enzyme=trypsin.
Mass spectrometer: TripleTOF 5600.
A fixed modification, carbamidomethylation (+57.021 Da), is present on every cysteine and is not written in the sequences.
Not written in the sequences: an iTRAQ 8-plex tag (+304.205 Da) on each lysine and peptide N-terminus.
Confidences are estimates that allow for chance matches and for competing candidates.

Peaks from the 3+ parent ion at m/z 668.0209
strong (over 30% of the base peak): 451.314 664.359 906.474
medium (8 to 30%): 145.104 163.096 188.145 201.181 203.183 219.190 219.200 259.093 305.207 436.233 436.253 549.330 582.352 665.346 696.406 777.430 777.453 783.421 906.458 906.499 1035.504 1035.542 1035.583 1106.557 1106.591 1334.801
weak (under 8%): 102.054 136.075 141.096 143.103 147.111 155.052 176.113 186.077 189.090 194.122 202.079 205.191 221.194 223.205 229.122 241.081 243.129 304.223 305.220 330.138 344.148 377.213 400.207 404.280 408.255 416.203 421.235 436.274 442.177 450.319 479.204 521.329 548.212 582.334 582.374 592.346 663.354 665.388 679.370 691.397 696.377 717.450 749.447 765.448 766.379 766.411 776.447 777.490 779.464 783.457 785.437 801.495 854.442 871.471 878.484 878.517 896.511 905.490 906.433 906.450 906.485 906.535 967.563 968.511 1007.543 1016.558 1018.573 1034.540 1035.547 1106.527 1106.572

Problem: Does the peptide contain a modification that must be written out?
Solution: No modifications to list.

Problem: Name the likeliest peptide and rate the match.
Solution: MLDLEEAISNMK - 99%

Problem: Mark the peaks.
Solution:
664.359,b3
451.314,y1
1035.542,b6
436.253,b1
783.421,y4
549.330,b2
777.453,b4
696.406,y3
582.352,y2
408.255,a1
102.054,immonium E
749.447,a4
896.511,y5
679.370,y3-NH3
906.485,b5
1106.572,b7
521.329,a2
878.517,y5-H2O
766.411,y4-NH3
967.563,y6

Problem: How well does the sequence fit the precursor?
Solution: Taking 668.0318 as the calculated m/z, the error equals -16.3 ppm.

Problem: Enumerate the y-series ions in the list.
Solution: y1, y2, y3, y4, y5 and y6.

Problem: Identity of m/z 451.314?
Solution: m/z: 451.314 | Ion: y1 | Description: the last residue (K), charge 1+

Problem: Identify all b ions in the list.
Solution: b1, b2, b3, b4, b5, b6 and b7.